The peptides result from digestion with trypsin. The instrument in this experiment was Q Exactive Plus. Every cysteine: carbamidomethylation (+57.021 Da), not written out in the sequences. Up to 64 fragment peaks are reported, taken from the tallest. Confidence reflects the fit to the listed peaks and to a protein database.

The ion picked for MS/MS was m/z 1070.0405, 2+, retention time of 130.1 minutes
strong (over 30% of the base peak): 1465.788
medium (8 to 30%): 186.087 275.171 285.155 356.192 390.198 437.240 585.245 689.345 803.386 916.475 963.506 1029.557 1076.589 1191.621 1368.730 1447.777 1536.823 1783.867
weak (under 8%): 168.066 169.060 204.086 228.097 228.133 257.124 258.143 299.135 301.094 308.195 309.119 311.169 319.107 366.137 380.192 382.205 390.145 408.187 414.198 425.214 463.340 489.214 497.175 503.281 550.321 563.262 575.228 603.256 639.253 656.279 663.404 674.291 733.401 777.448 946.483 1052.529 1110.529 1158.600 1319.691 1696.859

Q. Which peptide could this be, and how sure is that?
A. GQVASCAPPLEILNGEIN[Deamidated]GAK (99%)

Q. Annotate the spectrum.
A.
169.060  b2-NH3
186.087  b2
228.133  internal QV
258.143  y3-NH3
275.171  y3
285.155  b3
301.094  internal ASC-H2O
308.195  internal PPL
319.107  internal ASC
356.192  b4
390.145  internal ASCA
390.198  y4
414.198  internal LNGE
425.214  b5-H2O
437.240  internal PPLE
503.281  y5
550.321  internal PPLEI
585.245  b6-H2O
603.256  b6
656.279  b7-H2O
663.404  internal PPLEIL
674.291  b7
689.345  y7
733.401  y14++
803.386  y8
916.475  y9
1029.557  y10
1110.529  b11
1158.600  y11
1368.730  y13
1447.777  y14-H2O
1465.788  y14
1536.823  y15
1696.859  y16
1783.867  y17

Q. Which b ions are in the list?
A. b2, b3, b4, b6, b7 and b11.

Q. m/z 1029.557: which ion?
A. The signal at m/z 1029.557 is annotated y10: the last 10 residues (ILNGEINGAK), charge 1+.